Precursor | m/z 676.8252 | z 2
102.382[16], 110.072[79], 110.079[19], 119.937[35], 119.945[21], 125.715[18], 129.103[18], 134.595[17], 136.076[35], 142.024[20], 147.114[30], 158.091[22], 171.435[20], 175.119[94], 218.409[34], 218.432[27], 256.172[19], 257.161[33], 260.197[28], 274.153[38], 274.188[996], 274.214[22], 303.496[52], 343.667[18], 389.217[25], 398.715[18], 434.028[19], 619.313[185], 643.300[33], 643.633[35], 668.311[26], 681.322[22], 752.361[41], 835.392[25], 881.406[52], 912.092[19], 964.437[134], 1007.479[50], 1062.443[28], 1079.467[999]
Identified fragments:
  175.119 y1+ +R
  274.188 y2+ +V
  389.217 y3+ +D
  681.322 y5+ +YE
  752.361 y6+ +A
  881.406 y7+ +E
  619.313 y10++ +SIR
  835.392 b7+
  964.437 b8+ +E
  1079.467 b9+ +D
  158.091 y1-NH3+
  257.161 y2-NH3+
  1062.443 b9-NH3+
  668.311 precursor-NH3++
  136.076 imm(Y)
Proposed peptide: DSIREAYEDVR
P(correct): 0.99
Mods: none; Precursor mass error: -0.7 ppm; Matched intensity: 79%; Backbone bonds with an ion: 8 of 10; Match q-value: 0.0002; Order not shown by the fragments: S2-R4

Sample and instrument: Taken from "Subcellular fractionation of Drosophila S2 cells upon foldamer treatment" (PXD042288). Species: Drosophila melanogaster. Enzymatic digestion was performed using trypsin. Measured on Q Exactive HF (HCD).